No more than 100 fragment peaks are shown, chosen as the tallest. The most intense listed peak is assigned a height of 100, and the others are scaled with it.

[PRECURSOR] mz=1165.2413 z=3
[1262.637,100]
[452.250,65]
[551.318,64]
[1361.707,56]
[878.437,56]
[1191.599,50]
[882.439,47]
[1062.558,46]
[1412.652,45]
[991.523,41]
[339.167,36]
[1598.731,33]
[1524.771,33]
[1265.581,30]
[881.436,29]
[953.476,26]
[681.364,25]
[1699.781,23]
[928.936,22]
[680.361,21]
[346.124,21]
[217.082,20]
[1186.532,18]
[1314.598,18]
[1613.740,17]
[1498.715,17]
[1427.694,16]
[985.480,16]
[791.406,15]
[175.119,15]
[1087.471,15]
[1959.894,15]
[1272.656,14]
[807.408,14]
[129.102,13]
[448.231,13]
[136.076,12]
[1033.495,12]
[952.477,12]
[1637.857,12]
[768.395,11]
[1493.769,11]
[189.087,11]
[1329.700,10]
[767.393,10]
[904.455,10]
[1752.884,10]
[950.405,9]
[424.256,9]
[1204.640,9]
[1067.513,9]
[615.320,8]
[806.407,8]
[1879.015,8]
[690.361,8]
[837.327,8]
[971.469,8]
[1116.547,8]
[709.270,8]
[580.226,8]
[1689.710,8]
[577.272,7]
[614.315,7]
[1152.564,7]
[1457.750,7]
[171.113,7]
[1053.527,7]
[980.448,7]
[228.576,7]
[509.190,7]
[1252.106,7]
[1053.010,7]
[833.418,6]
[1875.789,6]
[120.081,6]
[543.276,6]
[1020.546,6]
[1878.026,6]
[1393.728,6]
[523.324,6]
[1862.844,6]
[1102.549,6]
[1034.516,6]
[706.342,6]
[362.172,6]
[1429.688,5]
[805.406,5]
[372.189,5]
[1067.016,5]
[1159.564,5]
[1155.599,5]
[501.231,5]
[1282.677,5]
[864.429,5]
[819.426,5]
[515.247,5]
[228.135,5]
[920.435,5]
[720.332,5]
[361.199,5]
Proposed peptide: SEEYAEQLHVQLADKDLYVAEALSTLESWR
Estimated confidence: 99%
Mass error: -0.8 ppm
Backbone bonds with an ion: 28 of 29
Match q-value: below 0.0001
Source protein: Outer dense fiber protein 2 (ODF2, Q5BJF6)
Residues: 416-445
Organism: Homo sapiens
Observed mass: 3492.702 Da
Residues the ladder does not order: S1-E2
Explained peaks:
136.076 Y immonium
175.119 y1
189.087 a2
217.082 b2
228.135 internal VQ
346.124 b3
361.199 y2
448.231 y3
509.190 b4
577.272 y4
580.226 b5
681.364 y12²⁺
690.361 y5
709.270 b6
791.406 y6
819.426 y14²⁺
837.327 b7
878.437 y7
928.936 b16²⁺
950.405 b8
985.480 b17²⁺
991.523 y8
1062.558 y9
1067.016 b18²⁺
1067.513 b18²⁺ M+1
1087.471 b9
1116.547 b19²⁺
1159.564 precursor-NH3³⁺
1186.532 b10
1191.599 y10
1252.106 b22²⁺
1262.637 y11
1272.656 y22²⁺
1314.598 b11
1361.707 y12
1427.694 b12
1457.750 y25²⁺
1498.715 b13
1524.771 y13
1613.740 b14
1637.857 y14
1752.884 y15
Probable co-eluting peptide: VASNPYTWFTMEALEETWR [z=2] - b2 171.113, b4 372.189, y5 720.332, y6 833.418, y7 904.455, y8 1033.495, y10 1265.581, y11 1412.652, y12 1598.731, y13 1699.781, y14 1862.844, y15 1959.894

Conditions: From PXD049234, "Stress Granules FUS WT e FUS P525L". Taxon: Homo sapiens. Sample details: material: stress granule immunoprecipitate; genotype: FUS P525L; treatment: anti-GFP pull-down (GFP-G3BP1); stress: sodium arsenite 0.5 mM. The enzyme used for digestion was trypsin. The mass spectrometer used was Orbitrap Exploris 480, with HCD as the fragmentation method.